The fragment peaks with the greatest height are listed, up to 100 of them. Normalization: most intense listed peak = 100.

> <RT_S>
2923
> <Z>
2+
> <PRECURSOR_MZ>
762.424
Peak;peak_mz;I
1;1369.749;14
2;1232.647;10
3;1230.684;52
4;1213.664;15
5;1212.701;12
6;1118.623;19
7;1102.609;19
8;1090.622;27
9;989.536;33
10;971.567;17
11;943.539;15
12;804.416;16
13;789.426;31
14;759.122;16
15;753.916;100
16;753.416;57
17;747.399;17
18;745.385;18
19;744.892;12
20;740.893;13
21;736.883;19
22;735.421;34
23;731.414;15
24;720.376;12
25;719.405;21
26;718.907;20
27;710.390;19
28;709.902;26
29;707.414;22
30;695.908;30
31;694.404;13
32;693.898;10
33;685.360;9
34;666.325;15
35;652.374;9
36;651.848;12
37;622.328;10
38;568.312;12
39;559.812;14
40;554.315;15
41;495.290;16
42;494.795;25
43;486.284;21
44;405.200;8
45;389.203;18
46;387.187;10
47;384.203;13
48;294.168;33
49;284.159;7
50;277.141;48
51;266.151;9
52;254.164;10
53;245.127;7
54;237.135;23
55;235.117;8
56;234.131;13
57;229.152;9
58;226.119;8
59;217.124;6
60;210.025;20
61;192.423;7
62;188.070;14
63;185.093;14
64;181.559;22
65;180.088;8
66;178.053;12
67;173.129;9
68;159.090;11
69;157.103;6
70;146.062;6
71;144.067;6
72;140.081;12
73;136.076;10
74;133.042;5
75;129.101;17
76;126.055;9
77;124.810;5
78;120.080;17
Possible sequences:
  HRQLSLPRFPSVS, probability 99%
PTMs: none; Calculated mass: 1522.8368 Da; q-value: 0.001
Labelled peaks: 389.20 (y4), 789.43 (y7), 989.54 (y9), 1102.61 (y10), 1230.68 (y11), 693.90 (y12++), 294.17 (b2), 735.42 (b6), 494.80 (b8++), 709.90 (b12++), 1213.66 (y11-NH3), 1369.75 (y12-NH3), 277.14 (b2-NH3), 405.20 (b3-NH3), 971.57 (b8-NH3), 486.28 (b8-NH3++), 1118.62 (b9-NH3), 559.81 (b9-NH3++), 651.85 (b11-NH3++), 753.42 (precursor-H2O++), 753.92 (precursor-NH3++), 185.09 (internal-PS), 245.13 (internal-FP), 266.15 (internal-PSV-H2O), 284.16 (internal-PSV), 120.08 (immonium F), 694.40 (y12++ M+1)

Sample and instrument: Organism(s): Homo sapiens. The sample: material: tear fluid; extract: endogenous peptides (10 kDa filtrate). The workflow contained no protease digestion step. Note that the data were acquired on Orbitrap Eclipse with HCD fragmentation.